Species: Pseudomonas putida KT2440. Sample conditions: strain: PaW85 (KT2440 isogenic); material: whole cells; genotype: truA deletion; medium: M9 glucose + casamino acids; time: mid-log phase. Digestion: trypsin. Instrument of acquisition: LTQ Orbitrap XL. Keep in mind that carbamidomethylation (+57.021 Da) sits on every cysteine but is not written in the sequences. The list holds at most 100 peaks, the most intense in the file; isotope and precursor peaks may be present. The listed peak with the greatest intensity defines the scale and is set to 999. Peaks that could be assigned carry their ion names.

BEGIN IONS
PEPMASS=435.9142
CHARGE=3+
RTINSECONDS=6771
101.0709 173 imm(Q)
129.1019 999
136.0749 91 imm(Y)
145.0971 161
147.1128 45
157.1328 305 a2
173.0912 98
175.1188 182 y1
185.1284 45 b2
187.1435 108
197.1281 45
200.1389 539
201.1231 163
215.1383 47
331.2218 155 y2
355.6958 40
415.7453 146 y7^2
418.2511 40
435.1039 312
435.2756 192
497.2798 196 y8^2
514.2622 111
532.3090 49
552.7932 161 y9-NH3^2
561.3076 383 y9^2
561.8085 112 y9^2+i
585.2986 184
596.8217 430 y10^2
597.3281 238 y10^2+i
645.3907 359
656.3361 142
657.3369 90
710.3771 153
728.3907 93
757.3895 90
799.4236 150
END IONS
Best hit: LAQYSALLDRR, probability 99%
Modifications: none | Monoisotopic mass: 1304.7201 Da | Precursor mass error: +0.5 ppm | Cleavages seen: 6 of 10 | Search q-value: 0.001 | Protein: Efflux transporter (PP_0179, Q88RF1) | Residues: 389-399 | Stretches of unproven order: S5-D9